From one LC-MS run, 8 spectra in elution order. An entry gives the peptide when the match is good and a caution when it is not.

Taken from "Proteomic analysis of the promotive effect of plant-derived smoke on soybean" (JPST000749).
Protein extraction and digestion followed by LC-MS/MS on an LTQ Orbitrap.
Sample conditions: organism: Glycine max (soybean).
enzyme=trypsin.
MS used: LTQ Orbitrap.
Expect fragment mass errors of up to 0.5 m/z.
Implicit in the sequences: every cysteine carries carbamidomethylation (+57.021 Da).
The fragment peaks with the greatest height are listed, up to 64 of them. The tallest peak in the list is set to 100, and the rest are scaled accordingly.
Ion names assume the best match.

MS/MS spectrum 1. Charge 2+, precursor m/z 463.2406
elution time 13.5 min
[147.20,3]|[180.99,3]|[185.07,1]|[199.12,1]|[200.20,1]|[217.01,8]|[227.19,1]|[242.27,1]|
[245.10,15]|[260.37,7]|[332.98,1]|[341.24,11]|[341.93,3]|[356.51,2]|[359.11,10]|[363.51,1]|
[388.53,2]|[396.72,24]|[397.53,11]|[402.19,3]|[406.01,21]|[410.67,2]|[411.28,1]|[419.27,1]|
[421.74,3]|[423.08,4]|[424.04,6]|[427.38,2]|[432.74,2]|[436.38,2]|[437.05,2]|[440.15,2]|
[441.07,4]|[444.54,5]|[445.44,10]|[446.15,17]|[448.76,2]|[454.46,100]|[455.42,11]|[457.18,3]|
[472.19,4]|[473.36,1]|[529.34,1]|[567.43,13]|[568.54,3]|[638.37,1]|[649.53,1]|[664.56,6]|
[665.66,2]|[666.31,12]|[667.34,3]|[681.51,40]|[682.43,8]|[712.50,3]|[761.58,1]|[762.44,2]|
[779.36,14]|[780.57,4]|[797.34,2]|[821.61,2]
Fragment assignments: 147.20 = y1 | 217.01 = a2 | 245.10 = b2 | 260.37 = y2 | 341.24 = b3-H2O or y6^2 | 359.11 = b3 | 396.72 = y7-H2O^2 | 406.01 = y7^2 | 472.19 = b4 | 473.36 = b4 iso1 | 567.43 = y5 | 568.54 = y5 iso1 | 664.56 = y6-NH3 | 665.66 = y6-NH3 iso1 | 666.31 = b6 | 667.34 = b6 iso1 | 681.51 = y6 | 682.43 = y6 iso1 | 779.36 = b7
Call: DENLGHLK
Assignment confidence: 99%
Alternatives: none

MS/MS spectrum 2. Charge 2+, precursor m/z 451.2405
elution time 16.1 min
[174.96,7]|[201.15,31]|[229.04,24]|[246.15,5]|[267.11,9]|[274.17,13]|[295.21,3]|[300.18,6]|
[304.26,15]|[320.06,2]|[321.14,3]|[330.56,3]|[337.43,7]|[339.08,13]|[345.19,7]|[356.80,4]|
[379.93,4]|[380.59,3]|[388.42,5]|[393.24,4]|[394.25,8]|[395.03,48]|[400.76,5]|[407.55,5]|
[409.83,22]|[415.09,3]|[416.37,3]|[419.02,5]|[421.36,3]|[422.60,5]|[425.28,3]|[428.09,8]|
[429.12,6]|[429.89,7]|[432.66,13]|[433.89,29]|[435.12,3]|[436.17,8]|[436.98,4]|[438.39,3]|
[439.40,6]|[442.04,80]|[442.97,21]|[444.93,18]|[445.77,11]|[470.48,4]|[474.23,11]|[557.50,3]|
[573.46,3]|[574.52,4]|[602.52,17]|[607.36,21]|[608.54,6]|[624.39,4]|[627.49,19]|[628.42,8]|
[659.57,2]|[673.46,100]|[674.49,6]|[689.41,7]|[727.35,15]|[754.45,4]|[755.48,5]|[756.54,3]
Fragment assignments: 174.96 = y1 | 201.15 = a2 | 229.04 = b2 | 274.17 = y2 | 300.18 = b3 | 345.19 = y3 | 428.09 = b4 | 442.04 = prec-H2O^2 | 474.23 = y4 | 602.52 = y5 | 673.46 = y6 | 674.49 = y6 iso1 | 727.35 = b7
Call: DIAQEAVR
Assignment confidence: 99%
Alternatives: none

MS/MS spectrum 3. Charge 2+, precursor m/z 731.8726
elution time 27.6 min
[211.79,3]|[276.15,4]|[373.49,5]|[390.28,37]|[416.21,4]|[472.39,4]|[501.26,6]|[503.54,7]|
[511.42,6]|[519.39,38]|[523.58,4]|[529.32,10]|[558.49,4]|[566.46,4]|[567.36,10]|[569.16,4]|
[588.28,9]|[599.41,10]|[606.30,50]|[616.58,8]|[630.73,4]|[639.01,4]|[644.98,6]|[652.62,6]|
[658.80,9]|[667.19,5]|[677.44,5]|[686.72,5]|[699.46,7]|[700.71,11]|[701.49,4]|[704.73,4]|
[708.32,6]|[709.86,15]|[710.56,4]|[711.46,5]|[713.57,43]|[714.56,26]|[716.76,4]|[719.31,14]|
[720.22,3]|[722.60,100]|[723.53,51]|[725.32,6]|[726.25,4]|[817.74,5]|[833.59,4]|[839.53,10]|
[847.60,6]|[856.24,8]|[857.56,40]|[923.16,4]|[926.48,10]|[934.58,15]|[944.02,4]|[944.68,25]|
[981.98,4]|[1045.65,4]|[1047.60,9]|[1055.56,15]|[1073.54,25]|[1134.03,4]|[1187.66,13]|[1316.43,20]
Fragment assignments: 276.15 = y2 | 390.28 = y3 | 416.21 = b5 | 511.42 = b6-H2O | 519.39 = y4 | 529.32 = b6 | 588.28 = y5-H2O or a7 | 606.30 = y5 | 616.58 = b7 | 644.98 = y12^2 | 719.31 = y6 | 720.22 = y6 iso1 | 722.60 = prec-H2O^2 | 839.53 = b9-H2O | 847.60 = y7 | 857.56 = b9 | 926.48 = b10-H2O | 934.58 = y8 | 944.68 = b10 | 1045.65 = a11 | 1047.60 = y9 | 1055.56 = b11-H2O | 1073.54 = b11 | 1187.66 = b12
Call: SSVAALSQISENEK
Assignment confidence: 99%
Alternatives: none

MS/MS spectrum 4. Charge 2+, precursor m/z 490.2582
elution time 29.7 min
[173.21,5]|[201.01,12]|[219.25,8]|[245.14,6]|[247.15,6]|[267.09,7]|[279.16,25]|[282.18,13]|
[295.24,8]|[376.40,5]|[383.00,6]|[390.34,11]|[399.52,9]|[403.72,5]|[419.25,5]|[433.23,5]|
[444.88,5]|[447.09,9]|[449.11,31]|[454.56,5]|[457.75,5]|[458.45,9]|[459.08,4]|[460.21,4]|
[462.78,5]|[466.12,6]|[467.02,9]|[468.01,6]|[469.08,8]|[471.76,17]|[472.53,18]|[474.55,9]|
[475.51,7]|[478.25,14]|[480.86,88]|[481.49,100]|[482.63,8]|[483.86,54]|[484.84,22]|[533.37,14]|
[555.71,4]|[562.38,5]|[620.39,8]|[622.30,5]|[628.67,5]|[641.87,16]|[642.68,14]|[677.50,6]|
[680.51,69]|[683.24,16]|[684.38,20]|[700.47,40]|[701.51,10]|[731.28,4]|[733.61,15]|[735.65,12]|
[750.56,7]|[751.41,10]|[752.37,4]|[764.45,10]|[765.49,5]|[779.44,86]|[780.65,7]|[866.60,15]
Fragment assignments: 173.21 = a2 | 201.01 = b2 or y4-H2O^2 | 282.18 = b3-H2O | 390.34 = y7^2 | 481.49 = prec-H2O^2 | 533.37 = y5 | 562.38 = b5 | 680.51 = y6 | 779.44 = y7 | 866.60 = y8
Call: LSVFDAAEK
Assignment confidence: 95%
Alternatives: none

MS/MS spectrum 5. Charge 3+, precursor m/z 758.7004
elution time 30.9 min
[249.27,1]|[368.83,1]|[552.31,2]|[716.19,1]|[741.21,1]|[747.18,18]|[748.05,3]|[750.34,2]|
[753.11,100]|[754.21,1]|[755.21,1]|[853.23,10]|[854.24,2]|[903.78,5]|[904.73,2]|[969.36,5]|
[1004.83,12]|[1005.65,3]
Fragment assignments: 753.11 = prec-H2O^3 | 853.23 = y15^2 | 903.78 = y16^2 | 969.36 = y17^2 | 1004.83 = y18^2
Call: EHAMTPVPQFTSPDYKPSNK
Assignment confidence: 90%
Alternatives: none

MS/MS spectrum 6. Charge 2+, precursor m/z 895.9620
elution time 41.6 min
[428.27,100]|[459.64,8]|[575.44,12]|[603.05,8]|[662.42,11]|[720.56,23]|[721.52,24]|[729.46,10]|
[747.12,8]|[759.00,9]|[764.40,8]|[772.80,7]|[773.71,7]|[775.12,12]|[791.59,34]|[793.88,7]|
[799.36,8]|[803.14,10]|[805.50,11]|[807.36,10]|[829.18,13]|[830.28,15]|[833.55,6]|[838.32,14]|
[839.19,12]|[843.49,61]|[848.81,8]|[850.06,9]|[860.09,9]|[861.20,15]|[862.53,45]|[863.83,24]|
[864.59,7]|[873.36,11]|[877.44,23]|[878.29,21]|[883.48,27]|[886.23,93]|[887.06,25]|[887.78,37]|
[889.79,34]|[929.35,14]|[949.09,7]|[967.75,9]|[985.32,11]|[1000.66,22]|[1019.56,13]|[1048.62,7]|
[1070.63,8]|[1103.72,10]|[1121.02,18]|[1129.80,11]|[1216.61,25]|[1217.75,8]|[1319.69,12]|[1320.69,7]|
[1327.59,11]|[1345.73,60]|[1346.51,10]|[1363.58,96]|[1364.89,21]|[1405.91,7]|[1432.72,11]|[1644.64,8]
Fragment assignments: 428.27 = y4 | 575.44 = y5 | 603.05 = y12^2 | 662.42 = y6 | 791.59 = y7 | 793.88 = y16-H2O^2 | 803.14 = y16^2 | 862.53 = y8 | 887.78 = prec-NH3^2 | 929.35 = b10 | 1000.66 = b11 | 1103.72 = y11 | 1216.61 = b13 | 1217.75 = b13 iso1 | 1319.69 = y13 | 1320.69 = y13 iso1 | 1345.73 = b14-H2O | 1363.58 = b14 | 1432.72 = y14 | 1644.64 = b17
Call: VSTAIDTGALAESFPPSK
Assignment confidence: 99%
Alternatives: none

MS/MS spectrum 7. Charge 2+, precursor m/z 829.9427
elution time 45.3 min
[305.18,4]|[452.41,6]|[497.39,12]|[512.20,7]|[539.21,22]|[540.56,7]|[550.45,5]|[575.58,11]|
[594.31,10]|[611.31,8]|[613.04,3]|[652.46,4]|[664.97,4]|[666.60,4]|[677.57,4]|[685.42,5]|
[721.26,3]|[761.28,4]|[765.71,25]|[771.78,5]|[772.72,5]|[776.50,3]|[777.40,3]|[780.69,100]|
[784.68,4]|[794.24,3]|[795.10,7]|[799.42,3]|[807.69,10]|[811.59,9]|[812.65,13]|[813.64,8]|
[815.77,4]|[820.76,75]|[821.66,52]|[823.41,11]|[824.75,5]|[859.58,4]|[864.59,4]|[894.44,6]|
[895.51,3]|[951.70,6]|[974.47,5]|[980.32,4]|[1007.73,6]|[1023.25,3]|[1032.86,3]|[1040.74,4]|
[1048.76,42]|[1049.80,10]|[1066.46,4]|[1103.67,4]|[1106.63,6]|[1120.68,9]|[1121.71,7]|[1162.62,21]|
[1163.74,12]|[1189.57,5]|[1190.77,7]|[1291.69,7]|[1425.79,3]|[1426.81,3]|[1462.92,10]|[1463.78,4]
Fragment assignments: 305.18 = y3 | 452.41 = y4 | 497.39 = b5 | 539.21 = y5 | 594.31 = b6-NH3 | 611.31 = b6 | 652.46 = y6 | 765.71 = y7 | 780.69 = y15^2 | 820.76 = prec-H2O^2 | 864.59 = y8 | 894.44 = b9 | 895.51 = b9 iso1 | 951.70 = y9 | 1007.73 = b10 | 1048.76 = y10 | 1049.80 = y10 iso1 | 1103.67 = b11-NH3 | 1120.68 = b11 | 1121.71 = b11 iso1 | 1162.62 = y11 | 1163.74 = y11 iso1 | 1189.57 = b12-H2O | 1190.77 = b12-NH3 | 1291.69 = y12 | 1425.79 = b14 | 1426.81 = b14 iso1 | 1462.92 = y14 | 1463.78 = y14 iso1
Call: VPGNENPSVLISFASK
Assignment confidence: 99%
Alternatives: none

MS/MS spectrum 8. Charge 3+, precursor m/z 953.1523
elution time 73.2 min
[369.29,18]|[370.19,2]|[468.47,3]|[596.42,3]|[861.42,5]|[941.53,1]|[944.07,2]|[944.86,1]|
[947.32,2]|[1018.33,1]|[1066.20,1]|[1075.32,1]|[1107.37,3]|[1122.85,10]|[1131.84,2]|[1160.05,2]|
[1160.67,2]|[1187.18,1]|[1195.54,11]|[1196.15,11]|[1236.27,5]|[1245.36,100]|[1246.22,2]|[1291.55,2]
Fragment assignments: 369.29 = y3 | 370.19 = y3 iso1 | 468.47 = y4 | 596.42 = y6 | 1122.85 = b20-H2O^2 | 1131.84 = b20^2 | 1160.05 = b21^2 | 1195.54 = b22^2 | 1236.27 = b23-H2O^2 | 1245.36 = b23^2 | 1291.55 = y24^2
Call: YIPSNTFSFYDQLLDATATLGAVPPR
Assignment confidence: 60%
Alternatives: none